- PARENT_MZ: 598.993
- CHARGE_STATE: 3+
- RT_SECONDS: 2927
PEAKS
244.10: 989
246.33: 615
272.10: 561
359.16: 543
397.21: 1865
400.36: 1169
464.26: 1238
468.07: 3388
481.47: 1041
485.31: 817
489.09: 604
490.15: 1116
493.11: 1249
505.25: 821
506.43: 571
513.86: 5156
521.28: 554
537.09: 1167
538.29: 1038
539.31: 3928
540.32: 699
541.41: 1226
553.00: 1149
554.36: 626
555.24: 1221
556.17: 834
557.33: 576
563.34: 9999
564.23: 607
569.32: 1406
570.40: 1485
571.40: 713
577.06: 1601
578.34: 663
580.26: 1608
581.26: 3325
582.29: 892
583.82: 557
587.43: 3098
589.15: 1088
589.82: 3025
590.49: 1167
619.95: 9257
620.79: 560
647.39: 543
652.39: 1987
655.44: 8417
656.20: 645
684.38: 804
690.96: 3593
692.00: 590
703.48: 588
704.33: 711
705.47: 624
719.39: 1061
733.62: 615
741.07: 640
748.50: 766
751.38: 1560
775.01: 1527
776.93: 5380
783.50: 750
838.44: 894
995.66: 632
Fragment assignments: 244.10: y2 | 272.10: a3 | 359.16: y3 | 397.21: b4-H2O | 464.26: y8++ | 513.86: y9++ | 539.31: b6-H2O | 540.32: b6-H2O 13C | 554.36: y10-H2O++ | 563.34: y10++ | 619.95: y11++ | 652.39: b7-H2O | 655.44: y12++ | 690.96: y13++ | 748.50: y14++ | 751.38: b8-H2O
Putative IDs:
1. ELGDAALVVPTDVRDPK: very high, 99%
Modified residues: none | Chemical formula: C78H131N21O27 | Monoisotopic mass: 1793.9523 Da | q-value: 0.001 | From protein: Oxidoreductase (BAE27_13910, A0A1E7YJQ4) | Neutral mass: 1793.957 Da

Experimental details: The sample derives from Acidithiobacillus caldus. Conditions of this sample: strain: DSM 8584; genome: GCF_000175575.2; setting: axenic continuous culture, 38 °C; medium: Mackintosh basal salt medium with 5 mM potassium tetrathionate, pH 2.0. The protease used was trypsin. These are CID spectra acquired on LTQ Orbitrap Elite. Fragment masses are of low resolution, good to about 0.5 m/z.